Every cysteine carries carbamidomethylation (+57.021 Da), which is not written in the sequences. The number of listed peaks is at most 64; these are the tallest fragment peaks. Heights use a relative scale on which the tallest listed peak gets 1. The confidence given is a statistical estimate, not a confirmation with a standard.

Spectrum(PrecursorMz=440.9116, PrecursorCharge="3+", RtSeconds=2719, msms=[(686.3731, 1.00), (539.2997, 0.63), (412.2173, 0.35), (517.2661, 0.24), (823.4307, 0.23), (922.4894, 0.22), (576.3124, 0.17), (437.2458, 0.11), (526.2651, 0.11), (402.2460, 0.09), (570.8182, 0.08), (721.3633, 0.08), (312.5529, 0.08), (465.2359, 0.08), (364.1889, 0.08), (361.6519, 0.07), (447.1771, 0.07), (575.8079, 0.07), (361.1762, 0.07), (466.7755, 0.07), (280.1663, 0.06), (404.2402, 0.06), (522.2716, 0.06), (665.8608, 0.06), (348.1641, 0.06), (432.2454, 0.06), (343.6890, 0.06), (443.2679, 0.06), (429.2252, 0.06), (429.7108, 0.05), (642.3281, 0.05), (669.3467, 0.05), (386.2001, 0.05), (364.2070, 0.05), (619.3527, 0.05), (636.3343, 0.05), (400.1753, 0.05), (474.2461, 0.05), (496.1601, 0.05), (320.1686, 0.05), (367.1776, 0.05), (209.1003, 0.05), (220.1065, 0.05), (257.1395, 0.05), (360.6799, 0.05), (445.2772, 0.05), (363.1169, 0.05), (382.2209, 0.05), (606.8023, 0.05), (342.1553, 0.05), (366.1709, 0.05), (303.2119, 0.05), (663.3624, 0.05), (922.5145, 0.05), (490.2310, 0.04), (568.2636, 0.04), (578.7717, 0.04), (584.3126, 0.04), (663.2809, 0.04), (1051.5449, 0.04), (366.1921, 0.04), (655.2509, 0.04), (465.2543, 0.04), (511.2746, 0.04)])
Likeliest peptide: GLVEVHFHNLR (0.99)
Molecular formula: C60H93N19O15
Error: +2.4 ppm
Matched intensity: 52%
Bonds covered: 8 of 10
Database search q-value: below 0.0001
Source protein: tRNA (guanine-N(1)-)-methyltransferase (trmD, A5FHV7)
Precursor neutral mass: 1319.713 Da
Annotation:
  343.6890 y5++
  402.2460 y3
  412.2173 y6++
  517.2661 b9++
  522.2716 y4-NH3
  526.2651 y8++
  539.2997 y4
  575.8079 y9++
  669.3467 y5-NH3
  686.3731 y5
  823.4307 y6
  922.4894 y7
  1051.5449 y8

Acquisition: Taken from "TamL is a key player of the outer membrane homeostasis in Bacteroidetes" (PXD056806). Species: Flavobacterium johnsoniae. The digest was prepared with trypsin. These spectra were measured on timsTOF Pro.